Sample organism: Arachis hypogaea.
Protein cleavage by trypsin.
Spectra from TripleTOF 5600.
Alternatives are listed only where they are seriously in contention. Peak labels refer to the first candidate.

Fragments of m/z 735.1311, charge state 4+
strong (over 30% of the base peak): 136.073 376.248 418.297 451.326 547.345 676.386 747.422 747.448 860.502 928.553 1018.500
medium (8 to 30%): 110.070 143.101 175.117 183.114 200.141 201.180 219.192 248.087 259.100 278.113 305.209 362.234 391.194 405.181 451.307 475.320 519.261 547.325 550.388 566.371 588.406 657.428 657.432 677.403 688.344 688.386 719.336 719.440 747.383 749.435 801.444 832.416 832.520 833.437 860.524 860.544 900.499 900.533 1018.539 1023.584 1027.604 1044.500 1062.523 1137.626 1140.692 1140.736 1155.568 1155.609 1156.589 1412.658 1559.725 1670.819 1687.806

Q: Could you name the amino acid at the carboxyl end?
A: It is arginine (R).

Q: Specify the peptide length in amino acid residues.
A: Its length is 21 residues.

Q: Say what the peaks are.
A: 175.117 y1 +R; 391.194 y3 +TD; 519.261 y4 +Q; 719.336 y6 +EA; 832.416 y7 +L; 1018.500 y8 +W; 1155.568 y9 +H; 1412.658 y11 +EQ; 1559.725 y12 +F; 1687.806 y13 +Q; 418.297 b1 +(itraq8)-L; 547.345 b2 +E; 676.386 b3 +E; 747.422 b4 +A; 860.502 b5 +L; 1023.584 b6 +Y; 1137.626 b7 +N; 278.113 int. YN; 405.181 int. QFE; 110.070 Imm-H; 136.073 Imm-Y

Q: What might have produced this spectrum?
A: (itraq8)-LEEALYNIQFEQHWLEAQTDR
Probability: 0.99

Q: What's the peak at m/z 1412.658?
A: m/z: 1412.658 | Ion: y11 | Description: the last 11 residues (EQHWLEAQTDR), charge 1+